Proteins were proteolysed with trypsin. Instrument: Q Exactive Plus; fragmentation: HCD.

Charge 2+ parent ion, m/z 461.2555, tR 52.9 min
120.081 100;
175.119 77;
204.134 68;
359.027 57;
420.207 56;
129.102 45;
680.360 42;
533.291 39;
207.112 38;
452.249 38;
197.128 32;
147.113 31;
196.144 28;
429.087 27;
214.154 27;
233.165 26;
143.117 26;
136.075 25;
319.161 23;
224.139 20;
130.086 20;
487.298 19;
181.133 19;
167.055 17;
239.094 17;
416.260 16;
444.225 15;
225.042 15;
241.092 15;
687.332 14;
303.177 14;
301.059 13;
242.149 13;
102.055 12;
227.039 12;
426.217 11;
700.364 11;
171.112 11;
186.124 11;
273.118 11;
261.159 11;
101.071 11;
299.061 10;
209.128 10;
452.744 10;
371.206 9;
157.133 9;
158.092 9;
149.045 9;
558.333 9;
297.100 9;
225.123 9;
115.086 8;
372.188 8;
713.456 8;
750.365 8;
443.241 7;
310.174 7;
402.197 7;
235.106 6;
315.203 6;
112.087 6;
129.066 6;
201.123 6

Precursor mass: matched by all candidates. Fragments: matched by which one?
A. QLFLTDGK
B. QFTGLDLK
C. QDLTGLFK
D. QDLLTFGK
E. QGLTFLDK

QLFLTDGK, listed as A. The counts of b and y ions that match are 7 for A, 1 for B, 1 for C, 3 for D and 1 for E.

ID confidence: 99%
Interpreted peaks:
  101.07 a1
  120.08 immonium F
  129.10 y1-H2O
  130.09 y1-NH3
  147.11 y1
  186.12 y2-H2O
  204.13 y2
  214.15 a2
  224.14 b2-H2O
  225.12 b2-NH3
  233.17 LF-CO internal
  242.15 b2
  261.16 LF internal
  319.16 y3
  371.21 b3-H2O
  372.19 b3-NH3
  402.20 y4-H2O
  420.21 y4
  452.25 p-H2O++
  452.74 p-NH3++
  533.29 y5
  680.36 y6
  700.36 b6-H2O